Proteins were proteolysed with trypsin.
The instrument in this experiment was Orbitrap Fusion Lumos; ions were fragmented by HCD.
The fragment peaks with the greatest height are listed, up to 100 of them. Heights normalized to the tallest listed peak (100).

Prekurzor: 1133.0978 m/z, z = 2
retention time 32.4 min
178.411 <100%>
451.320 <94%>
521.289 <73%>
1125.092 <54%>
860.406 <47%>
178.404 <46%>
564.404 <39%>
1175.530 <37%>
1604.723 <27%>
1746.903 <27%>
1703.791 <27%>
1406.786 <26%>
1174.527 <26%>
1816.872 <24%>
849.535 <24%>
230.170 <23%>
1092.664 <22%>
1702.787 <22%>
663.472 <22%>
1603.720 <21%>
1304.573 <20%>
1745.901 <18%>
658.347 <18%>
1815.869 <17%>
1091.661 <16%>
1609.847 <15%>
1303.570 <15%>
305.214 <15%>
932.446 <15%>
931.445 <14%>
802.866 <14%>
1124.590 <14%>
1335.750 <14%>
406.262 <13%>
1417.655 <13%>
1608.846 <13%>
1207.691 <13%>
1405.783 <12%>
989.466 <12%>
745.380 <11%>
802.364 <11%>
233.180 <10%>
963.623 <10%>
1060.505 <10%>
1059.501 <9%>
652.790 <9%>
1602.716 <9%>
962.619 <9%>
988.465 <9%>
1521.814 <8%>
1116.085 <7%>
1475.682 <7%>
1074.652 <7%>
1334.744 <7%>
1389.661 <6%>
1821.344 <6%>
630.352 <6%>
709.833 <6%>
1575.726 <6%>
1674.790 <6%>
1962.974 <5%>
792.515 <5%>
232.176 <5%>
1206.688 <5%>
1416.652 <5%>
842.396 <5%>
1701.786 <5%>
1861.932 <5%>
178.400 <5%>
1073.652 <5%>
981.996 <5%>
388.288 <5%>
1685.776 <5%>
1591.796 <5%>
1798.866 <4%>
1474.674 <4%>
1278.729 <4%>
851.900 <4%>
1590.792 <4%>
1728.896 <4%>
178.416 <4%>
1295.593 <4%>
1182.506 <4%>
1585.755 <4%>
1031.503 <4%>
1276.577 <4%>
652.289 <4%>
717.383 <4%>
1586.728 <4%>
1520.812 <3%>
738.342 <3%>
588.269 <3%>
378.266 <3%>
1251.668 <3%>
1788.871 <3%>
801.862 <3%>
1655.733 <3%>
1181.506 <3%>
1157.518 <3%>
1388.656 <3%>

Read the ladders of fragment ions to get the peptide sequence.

For precursor m/z 1133.0978 and charge 2+: neutral mass 2264.181 Da.

With water plus a proton (19.018) as the starting point, the y ladder from the C-terminus reads:
y1 451.320: +432.302 = K(+304.21)
y2 564.404: +113.084 = L/I
y3 663.472: +99.068 = V
y4 792.515: +129.043 = E
y5 849.535: +57.020 = G
y6 962.619: +113.084 = L/I
y7 1091.661: +129.042 = E
y8 1206.688: +115.027 = D
y? 1334.744: +128.056 = possibly Q, or A + G
y? 1405.783: +71.039 = A
y? 1520.812: +115.029 = D
Gap from the last y ion to MH+: 744.38 = residues not identified by this step

b ions, from the N-terminus, starting at a proton (1.007):
b1 406.262: +405.255 = T with the terminal +304.21
b2 521.289: +115.027 = D
b3 658.347: +137.058 = H
b4 745.380: +87.033 = S
b5 860.406: +115.026 = D
b6 931.445: +71.039 = A
b7 988.465: +57.020 = G
b8 1059.501: +71.036 = A
b9 1174.527: +115.026 = D
b10 1303.570: +129.043 = E
b11 1416.652: +113.082 = L/I
b? 1602.716: +186.064 = possibly W, or A + D, or E + G
b? 1701.786: +99.070 = V
Delta (MH+ - H2O - last b): 545.39 = possibly K(+304.21) + L/I

The matched peptide is [TMTpro]-TDHSDAGADELGEVIK[TMTpro], calculated mass 2264.178 Da. Note that the steps do not separate L from I.

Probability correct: 99%
Labelled peaks: [(305.21, "whole tag"), (378.27, "a1"), (406.26, "b1"), (451.32, "y1"), (521.29, "b2"), (564.40, "y2"), (630.35, "a3"), (652.29, "b10(2+)"), (658.35, "b3"), (663.47, "y3"), (717.38, "a4"), (745.38, "b4"), (792.52, "y4"), (801.86, "b13(2+)"), (842.40, "b5-H2O"), (849.54, "y5"), (860.41, "b5"), (931.45, "b6"), (932.45, "b6 13C"), (962.62, "y6"), (963.62, "y6 13C"), (988.47, "b7"), (1031.50, "a8"), (1059.50, "b8"), (1060.51, "b8 13C"), (1073.65, "y7-H2O"), (1091.66, "y7"), (1124.59, "parent-NH3(2+)"), (1174.53, "b9"), (1175.53, "b9 13C"), (1206.69, "y8"), (1303.57, "b10"), (1304.57, "b10 13C"), (1334.74, "y10"), (1388.66, "a11"), (1405.78, "y11"), (1416.65, "b11"), (1520.81, "y12"), (1602.72, "b13"), (1701.79, "b14")]